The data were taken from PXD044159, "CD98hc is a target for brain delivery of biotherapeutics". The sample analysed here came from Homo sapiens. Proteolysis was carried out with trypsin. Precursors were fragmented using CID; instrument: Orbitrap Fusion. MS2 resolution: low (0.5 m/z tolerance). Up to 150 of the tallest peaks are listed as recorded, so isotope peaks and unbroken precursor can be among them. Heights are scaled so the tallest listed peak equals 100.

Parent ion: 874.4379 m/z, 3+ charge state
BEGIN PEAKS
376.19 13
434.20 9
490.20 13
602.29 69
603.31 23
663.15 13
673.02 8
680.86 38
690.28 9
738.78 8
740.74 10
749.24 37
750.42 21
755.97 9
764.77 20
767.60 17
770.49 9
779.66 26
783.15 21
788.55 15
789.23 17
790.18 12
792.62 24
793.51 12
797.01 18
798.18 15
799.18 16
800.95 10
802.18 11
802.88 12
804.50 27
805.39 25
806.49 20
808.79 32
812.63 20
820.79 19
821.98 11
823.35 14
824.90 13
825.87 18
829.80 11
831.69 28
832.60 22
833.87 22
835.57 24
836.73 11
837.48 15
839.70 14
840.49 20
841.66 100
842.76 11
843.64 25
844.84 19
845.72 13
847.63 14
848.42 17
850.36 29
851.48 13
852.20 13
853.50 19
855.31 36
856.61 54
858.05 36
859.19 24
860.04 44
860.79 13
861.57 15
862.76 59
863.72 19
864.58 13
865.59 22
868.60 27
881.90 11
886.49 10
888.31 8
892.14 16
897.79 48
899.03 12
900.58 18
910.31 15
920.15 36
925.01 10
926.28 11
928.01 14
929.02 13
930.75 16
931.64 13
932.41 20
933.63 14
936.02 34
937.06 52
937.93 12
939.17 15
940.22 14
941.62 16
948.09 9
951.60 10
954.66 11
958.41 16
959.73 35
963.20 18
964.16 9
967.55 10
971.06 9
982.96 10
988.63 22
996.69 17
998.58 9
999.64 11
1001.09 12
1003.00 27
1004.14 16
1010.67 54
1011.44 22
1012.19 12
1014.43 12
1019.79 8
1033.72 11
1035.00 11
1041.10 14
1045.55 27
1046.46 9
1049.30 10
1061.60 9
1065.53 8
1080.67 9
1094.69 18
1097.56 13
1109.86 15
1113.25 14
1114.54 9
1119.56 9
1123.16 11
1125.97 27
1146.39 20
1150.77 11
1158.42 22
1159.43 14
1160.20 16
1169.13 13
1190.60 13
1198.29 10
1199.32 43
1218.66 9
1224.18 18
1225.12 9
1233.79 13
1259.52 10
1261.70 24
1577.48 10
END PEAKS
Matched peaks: y3 +MQR at 434.20; y5 +PA at 602.29; y6 +F at 749.24; y8 +HQ at 1014.43; y10 +GS at 1158.42; y11 +T at 1259.52; y12++ +T at 680.86; b6 at 932.41; b7 +I at 1045.55; b9 +TD at 1261.70; b15++ at 937.06; b16++ +F at 1010.67; b18++ +PA at 1094.69; b19++ +M at 1160.20; b20++ +Q at 1224.18; b5 or b13++ at 804.50; y5 M+1 at 603.31; y6 M+1 at 750.42; b7 M+1 at 1046.46; y10 M+1 at 1159.43
Best hit: [TMT6plex]-SIC[Carbamidomethyl]TLQITDTTGSHQFPAMQR
ID confidence: very high, 99%
Modified residues: a TMT 6/10/11-plex tag on the N-terminus and carbamidomethylation on C3 | Calculated monoisotopic mass: 2620.2940 Da | Source protein: GTP-binding protein Di-Ras2 (DIRAS2, Q96HU8) | Taxon: Homo sapiens